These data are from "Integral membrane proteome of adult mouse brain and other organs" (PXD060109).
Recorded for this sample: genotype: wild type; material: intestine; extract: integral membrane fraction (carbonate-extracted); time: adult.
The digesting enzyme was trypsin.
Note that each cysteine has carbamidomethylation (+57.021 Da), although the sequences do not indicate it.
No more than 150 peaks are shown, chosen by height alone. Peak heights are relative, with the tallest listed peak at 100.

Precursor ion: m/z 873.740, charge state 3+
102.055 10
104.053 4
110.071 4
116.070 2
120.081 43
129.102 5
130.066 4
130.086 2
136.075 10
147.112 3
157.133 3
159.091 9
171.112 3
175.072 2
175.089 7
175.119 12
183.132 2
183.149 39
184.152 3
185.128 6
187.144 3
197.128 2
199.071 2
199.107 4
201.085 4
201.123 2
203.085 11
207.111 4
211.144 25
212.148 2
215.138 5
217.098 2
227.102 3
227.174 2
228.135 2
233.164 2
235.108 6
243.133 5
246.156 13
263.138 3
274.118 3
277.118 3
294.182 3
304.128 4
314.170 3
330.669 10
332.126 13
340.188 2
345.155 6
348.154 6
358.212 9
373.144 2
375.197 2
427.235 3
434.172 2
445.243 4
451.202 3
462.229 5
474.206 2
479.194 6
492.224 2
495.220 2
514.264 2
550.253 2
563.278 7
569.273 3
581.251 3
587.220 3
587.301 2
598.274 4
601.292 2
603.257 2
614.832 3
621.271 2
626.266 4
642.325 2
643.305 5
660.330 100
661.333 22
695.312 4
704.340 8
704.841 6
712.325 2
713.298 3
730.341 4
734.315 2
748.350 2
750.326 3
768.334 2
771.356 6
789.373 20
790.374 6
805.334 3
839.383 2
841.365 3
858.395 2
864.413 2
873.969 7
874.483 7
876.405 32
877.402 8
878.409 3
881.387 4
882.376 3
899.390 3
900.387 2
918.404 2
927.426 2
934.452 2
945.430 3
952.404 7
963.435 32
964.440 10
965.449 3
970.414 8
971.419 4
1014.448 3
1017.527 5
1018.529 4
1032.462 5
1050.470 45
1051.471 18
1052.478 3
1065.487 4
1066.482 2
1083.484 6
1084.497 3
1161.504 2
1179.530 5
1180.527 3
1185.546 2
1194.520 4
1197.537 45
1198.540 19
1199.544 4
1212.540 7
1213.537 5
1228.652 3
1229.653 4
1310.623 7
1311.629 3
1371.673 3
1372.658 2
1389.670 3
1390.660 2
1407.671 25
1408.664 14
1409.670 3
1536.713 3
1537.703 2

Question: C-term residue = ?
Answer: Residue: arginine (R).

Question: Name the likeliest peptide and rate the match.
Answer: MAEFFSWALEPIFSSSEPTSEAR
Probability: 99%
Other contenders: -

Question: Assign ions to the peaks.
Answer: 660.330 y6 | 1050.470 y10 | 1197.537 y11 | 120.081 imm F | 183.149 internal PI-CO | 876.405 y8 | 963.435 y9 | 211.144 internal PI | 1407.671 y13 | 661.333 y6 isotope | 789.373 y7 | 1198.540 y11 isotope | 1051.471 y10 isotope | 1408.664 y13 isotope | 332.126 b3 | 246.156 y2 | 175.119 y1 | 203.085 b2 | 964.440 y9 isotope | 330.669 y6++ | 102.055 imm E | 159.091 imm W | 358.212 internal PIF | 704.340 y13++ | 877.402 y8 isotope | 970.414 b8 | 175.089 a2 | 952.404 b8-H2O | 563.278 y5 | 1212.540 b10 | 1310.623 y12 | 345.155 internal SWA | 1083.484 b9 | 771.356 y7-H2O | 479.194 b4 | 790.374 y7 isotope | 185.128 internal AL | 348.154 internal AEF | 235.108 internal FS | 704.841 y13++ isotope | 1032.462 y10-H2O | 243.133 internal LE | 643.305 y6-NH3 | 462.229 y4 | 215.138 internal LE-CO | 1179.530 y11-H2O | 1213.537 b10 isotope | 199.107 internal PT | 1065.487 b9-H2O | 445.243 internal PIFS | 971.419 b8 isotope | 1194.520 b10-H2O | 104.053 imm M | 304.128 a3 | 201.085 internal AE | 1199.544 y11 2nd isotope | 626.266 b5 | 207.111 internal FS-CO | 157.133 internal AL-CO | 713.298 b6 | 945.430 y9-H2O | 1052.478 y10 2nd isotope | 1536.713 y14 | 277.118 internal EF | 274.118 internal SW | 227.102 internal EP | 1084.497 b9 isotope | 451.202 a4 | 171.112 internal PT-CO | 314.170 internal ALE | 184.152 internal PI-CO isotope | 878.409 y8 2nd isotope | 1311.629 y12 isotope | 1389.670 y13-H2O | 1409.670 y13 2nd isotope | 965.449 y9 2nd isotope | 1180.527 y11-H2O isotope | 1066.482 b9-H2O isotope | 642.325 y6-H2O | 175.072 internal SS | 492.224 internal FSWA | 858.395 y8-H2O | 340.188 internal LEP | 495.220 internal AEFF | 1537.703 y14 isotope | 212.148 internal PI isotope | 375.197 y3 | 217.098 internal FS-H2O